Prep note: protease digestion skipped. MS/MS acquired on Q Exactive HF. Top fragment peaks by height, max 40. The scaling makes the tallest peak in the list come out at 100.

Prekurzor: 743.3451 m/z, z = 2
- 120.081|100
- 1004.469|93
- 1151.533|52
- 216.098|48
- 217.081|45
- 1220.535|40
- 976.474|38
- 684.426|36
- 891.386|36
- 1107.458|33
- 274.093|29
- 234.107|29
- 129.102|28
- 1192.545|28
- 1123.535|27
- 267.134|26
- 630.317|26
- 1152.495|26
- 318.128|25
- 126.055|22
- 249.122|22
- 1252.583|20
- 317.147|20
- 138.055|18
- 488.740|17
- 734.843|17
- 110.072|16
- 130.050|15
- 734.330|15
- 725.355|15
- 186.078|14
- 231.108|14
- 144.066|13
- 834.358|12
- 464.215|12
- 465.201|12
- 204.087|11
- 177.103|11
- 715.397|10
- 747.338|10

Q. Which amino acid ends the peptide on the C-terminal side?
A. T, that is, threonine.

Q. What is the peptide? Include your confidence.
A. TESRGSESGIFTNT
Confidence in the match: near certain

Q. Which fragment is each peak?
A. {"imm F": 120.08, "y2-H2O": 216.10, "y2-NH3": 217.08, "y2": 234.11, "internal FT": 249.12, "y3-H2O": 317.15, "b3": 318.13, "y4-H2O": 464.22, "y4-NH3": 465.20, "parent-H2O++": 734.33, "parent-NH3++": 734.84, "b7": 747.34, "b8": 834.36, "b9": 891.39, "a10": 976.47, "b10": 1004.47, "a11": 1123.54, "b11": 1151.53, "b12": 1252.58}

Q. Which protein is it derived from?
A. Fibrinogen alpha chain (FGA, P02671), residues 544 to 557.

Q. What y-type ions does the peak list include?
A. y2.

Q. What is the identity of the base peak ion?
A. The peak at m/z 120.081 belongs to imm F, i.e. the immonium ion of phenylalanine.

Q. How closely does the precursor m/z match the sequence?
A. Theoretical m/z 743.3444; mass error +0.9 ppm.